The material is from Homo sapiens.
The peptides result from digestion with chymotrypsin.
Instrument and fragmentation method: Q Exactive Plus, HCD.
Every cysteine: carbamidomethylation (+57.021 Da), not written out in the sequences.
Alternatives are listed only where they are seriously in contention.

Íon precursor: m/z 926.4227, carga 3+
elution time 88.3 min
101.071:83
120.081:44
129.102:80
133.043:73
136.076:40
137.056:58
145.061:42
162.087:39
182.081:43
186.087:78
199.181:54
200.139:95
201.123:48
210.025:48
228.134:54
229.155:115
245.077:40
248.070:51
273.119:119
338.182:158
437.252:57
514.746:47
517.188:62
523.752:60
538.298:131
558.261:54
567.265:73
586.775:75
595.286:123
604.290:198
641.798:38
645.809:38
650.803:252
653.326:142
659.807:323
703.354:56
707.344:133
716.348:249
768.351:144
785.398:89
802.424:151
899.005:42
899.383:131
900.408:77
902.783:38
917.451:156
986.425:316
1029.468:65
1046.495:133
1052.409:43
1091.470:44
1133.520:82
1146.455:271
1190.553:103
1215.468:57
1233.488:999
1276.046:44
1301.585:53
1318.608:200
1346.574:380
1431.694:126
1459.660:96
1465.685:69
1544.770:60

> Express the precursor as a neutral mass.
2776.246 Da, from (m/z − 1.00728) × 3.

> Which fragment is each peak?
| m/z | ion |
|---|---|
| 182.081 | y1+ |
| 338.182 | y2+ |
| 437.252 | y3+ |
| 538.298 | y4+ |
| 653.326 | y5+ |
| 768.351 | y6+ |
| 899.383 | y7+ |
| 986.425 | y8+ |
| 1146.455 | y9+ |
| 1233.488 | y10+ |
| 1346.574 | y11+ |
| 1459.660 | y12+ |
| 228.134 | b2+ |
| 703.354 | b6+ |
| 802.424 | b7+ |
| 917.451 | b8+ |
| 1046.495 | b9+ |
| 523.752 | b9++ |
| 1133.520 | b10+ |
| 567.265 | b10++ |
| 1190.553 | b11+ |
| 1318.608 | b12+ |
| 659.807 | b12++ |
| 1431.694 | b13+ |
| 716.348 | b13++ |
| 1544.770 | b14+ |
| 1215.468 | y10-H2O+ |
| 785.398 | b7-NH3+ |
| 1029.468 | b9-NH3+ |
| 514.746 | b9-H2O++ |
| 558.261 | b10-H2O++ |
| 586.775 | b11-H2O++ |
| 1301.585 | b12-NH3+ |
| 650.803 | b12-H2O++ |
| 707.344 | b13-H2O++ |
| 101.071 | a1+ |
| 200.139 | a2+ |
| 145.061 | int(SG) |
| 186.087 | int(GQ) |
| 201.123 | int(TV) |
| 245.077 | int(DE) |
| 248.070 | int(SC) |
| 273.119 | int(SGQ) |
| 133.043 | C(cam) immonium |
| 136.076 | Y immonium |

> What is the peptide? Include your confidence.
QVSRMTVDESGQLISCSMDDTVRY
Estimated probability: 0.99

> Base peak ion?
The ion y10+ accounts for m/z 1233.488: the last 10 residues (SCSMDDTVRY), charge 1+.